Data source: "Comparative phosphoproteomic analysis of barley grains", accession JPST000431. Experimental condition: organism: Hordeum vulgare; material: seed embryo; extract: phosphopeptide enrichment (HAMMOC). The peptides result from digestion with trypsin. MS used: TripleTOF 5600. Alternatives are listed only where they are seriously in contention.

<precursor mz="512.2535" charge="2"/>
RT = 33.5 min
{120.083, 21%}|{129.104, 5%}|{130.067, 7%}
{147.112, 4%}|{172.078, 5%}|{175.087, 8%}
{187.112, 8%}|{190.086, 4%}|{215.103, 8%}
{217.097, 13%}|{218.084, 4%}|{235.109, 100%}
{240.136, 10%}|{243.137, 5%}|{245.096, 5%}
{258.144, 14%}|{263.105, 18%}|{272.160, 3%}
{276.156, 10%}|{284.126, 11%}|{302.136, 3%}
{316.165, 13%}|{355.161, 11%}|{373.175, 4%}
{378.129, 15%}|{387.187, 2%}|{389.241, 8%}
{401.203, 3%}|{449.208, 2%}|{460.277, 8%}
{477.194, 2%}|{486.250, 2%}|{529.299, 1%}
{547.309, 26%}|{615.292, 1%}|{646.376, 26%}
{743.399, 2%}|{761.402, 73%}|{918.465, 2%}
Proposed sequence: DFDVSALEK
Posterior probability: 99%
Modified residues: none; Chemical formula: C45H70N10O17; Calculated monoisotopic mass: 1022.4920 Da; Precursor mass error: +0.4 ppm; Share of listed intensity explained: 78%; Observed mass: 1022.492 Da; Order taken from the database: D1-F2
Identified fragments: 235.109 (a2); 761.402 (y7); 547.309 (y5); 646.376 (y6); 120.083 (immonium F); 263.105 (b2); 378.129 (b3); 258.144 (y2-H2O); 284.126 (DVS-H2O internal); 276.156 (y2); 460.277 (y4); 389.241 (y3); 215.103 (DV internal); 245.096 (b2-H2O); 373.175 (DVSA internal); 147.112 (y1); 401.203 (SALE internal); 302.136 (DVS internal); 272.160 (SAL internal); 477.194 (b4); 743.399 (y7-H2O); 529.299 (y5-H2O)